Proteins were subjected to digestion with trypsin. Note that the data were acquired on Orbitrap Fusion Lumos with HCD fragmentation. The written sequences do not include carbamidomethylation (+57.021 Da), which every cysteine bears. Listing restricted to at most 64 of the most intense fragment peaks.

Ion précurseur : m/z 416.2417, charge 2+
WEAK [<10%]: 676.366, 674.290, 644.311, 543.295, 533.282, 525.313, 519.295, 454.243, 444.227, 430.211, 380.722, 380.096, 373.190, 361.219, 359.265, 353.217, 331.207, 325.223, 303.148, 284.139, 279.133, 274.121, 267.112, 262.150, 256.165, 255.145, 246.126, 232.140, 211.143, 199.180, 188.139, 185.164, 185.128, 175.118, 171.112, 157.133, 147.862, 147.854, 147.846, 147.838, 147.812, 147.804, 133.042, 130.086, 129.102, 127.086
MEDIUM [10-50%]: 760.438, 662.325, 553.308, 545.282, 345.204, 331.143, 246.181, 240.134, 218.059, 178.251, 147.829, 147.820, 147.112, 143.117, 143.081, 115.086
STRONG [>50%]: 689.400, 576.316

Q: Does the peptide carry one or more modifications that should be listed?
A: No, none.

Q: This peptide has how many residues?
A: It contains 8 residues.

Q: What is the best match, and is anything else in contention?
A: AALGCLVK
How sure: 0.99

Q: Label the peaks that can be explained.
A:
* 115.086 = a2+
* 129.102 = y1-H2O+
* 130.086 = y1-NH3+
* 133.042 = immonium C(cam)
* 143.081 = b2+
* 143.117 = internal LG-CO
* 147.112 = y1+
* 157.133 = internal AL-CO
* 171.112 = internal LG
* 185.128 = internal AL
* 218.059 = internal GC
* 246.126 = internal CL-CO
* 246.181 = y2+
* 256.165 = b3+
* 274.121 = internal CL
* 331.143 = internal LGC
* 345.204 = y6++
* 359.265 = y3+
* 373.190 = internal CLV
* 380.722 = y7++
* 430.211 = internal GCLV
* 444.227 = internal LGCL
* 519.295 = y4+
* 576.316 = y5+
* 689.400 = y6+
* 760.438 = y7+

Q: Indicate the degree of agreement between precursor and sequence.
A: Referenced to the computed m/z of 416.2415, the error is +0.5 ppm.

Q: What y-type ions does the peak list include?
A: y1, y2, y3, y4, y5, y6 and y7.